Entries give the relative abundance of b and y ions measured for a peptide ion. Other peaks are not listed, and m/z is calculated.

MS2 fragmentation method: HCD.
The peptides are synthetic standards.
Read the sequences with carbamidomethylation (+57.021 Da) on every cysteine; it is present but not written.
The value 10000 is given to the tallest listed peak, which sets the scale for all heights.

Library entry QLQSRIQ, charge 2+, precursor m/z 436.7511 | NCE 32
147.076 1801 y1 / 242.150 700 b2
260.160 800 y2 / 307.174 1899 b5(2+)
416.262 1000 y3 / 503.294 7900 y4
613.342 700 b5 / 631.352 10000 y5
744.436 1100 y6

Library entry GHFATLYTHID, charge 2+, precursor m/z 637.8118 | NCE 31
195.088 10000 b2 / 247.129 1000 y2
342.156 4199 b3 / 384.188 2300 y3
413.193 1100 b4 / 485.235 1400 y4
514.241 500 b5 / 514.751 2300 b9(2+)
571.293 500 b10(2+) / 609.301 900 y10(2+)
627.325 600 b6 / 648.299 1000 y5
761.383 800 y6 / 790.388 800 b7
862.430 1400 y7 / 891.436 1000 b8
933.468 2100 y8 / 1080.536 2900 y9

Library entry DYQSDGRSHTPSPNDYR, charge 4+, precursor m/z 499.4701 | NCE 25
279.098 1882 b2 / 332.656 1647 y5(2+)
338.182 4353 y2 / 376.172 235 y6(2+)
407.156 471 b3 / 424.698 2118 y7(2+)
444.525 235 b12(3+) / 453.209 823 y3
462.888 1177 y12(3+) / 475.222 471 y8(2+)
501.231 235 y13(3+) / 514.890 235 b14(3+)
523.718 118 b9(2+) / 530.241 3293 y14(3+)
553.233 235 b15(3+) / 567.252 10000 y4
572.928 7764 y15(3+) / 574.242 588 b10(2+)
627.282 706 y16(3+) / 664.305 1882 y5
665.318 588 y11(2+) / 666.284 1294 b12(2+)
751.337 588 y6 / 848.390 1530 y7

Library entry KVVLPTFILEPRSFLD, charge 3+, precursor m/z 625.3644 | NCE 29
134.045 1700 y1 / 247.129 700 y2
327.239 400 b3 / 367.695 600 y6(2+)
393.250 400 b7(2+) / 440.323 1700 b4
449.792 1000 b8(2+) / 488.759 300 y8(2+)
506.334 300 b9(2+) / 537.376 200 b5
570.855 100 b10(2+) / 637.330 200 y5
638.424 1500 b6 / 717.885 100 y12(2+)
734.383 10000 y6 / 740.948 300 b13(2+)
785.492 6899 b7 / 814.482 2400 b14(2+)
863.426 3999 y7 / 871.024 1100 b15(2+)
898.576 3899 b8 / 976.510 4800 y8
1011.660 600 b9 / 1089.594 500 y9
1140.703 200 b10 / 1236.662 100 y10

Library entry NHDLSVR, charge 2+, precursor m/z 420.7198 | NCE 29
175.119 2100 y1 / 252.109 3601 b2
274.187 300 y2 / 361.219 1500 y3
363.698 5898 y6(2+) / 367.136 800 b3
474.303 4399 y4 / 480.220 200 b4
567.252 100 b5 / 589.330 10000 y5
726.389 200 y6